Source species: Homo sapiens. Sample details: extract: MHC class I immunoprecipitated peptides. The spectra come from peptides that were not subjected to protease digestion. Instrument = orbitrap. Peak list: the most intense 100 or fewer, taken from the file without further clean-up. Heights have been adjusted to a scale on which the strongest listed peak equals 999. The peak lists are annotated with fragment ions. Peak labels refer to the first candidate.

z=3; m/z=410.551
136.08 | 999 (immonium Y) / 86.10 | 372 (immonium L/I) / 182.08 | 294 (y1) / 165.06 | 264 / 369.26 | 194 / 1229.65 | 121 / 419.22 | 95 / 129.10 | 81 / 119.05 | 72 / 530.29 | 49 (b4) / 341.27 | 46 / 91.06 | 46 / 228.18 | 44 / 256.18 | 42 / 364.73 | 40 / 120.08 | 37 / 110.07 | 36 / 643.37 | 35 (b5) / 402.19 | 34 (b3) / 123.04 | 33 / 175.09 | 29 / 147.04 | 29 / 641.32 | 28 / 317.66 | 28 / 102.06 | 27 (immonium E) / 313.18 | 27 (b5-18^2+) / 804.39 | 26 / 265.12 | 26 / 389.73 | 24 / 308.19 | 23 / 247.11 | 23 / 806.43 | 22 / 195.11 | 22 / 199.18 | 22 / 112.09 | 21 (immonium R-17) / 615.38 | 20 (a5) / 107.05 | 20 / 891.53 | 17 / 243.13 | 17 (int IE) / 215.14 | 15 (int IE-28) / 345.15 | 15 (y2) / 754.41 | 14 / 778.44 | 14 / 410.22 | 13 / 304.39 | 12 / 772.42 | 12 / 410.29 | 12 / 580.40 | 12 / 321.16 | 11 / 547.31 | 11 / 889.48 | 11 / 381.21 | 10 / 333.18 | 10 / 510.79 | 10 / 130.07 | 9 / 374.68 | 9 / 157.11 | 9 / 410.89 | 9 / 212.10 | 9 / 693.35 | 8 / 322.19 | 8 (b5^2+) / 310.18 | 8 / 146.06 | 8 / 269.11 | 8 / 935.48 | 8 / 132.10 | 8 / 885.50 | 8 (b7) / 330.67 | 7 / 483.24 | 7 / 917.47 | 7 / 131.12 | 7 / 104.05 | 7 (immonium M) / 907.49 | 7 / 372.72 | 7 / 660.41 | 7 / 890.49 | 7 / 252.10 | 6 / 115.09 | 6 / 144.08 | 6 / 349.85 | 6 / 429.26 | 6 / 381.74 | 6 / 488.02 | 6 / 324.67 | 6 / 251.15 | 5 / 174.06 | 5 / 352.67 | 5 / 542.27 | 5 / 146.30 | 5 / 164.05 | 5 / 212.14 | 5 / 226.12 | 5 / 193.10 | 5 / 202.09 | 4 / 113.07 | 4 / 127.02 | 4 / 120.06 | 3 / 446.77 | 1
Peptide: RMNKLIEYY
Estimated probability: 98%
Also possible: none found
Chemical formula: C56H88N14O15S | Calculated monoisotopic mass: 1228.6274 Da | Bonds covered: 5 of 8 | Organism: Homo sapiens | Observed mass: 1228.631 Da | Order not fixed by the main ion series: R1-N3, I6-E7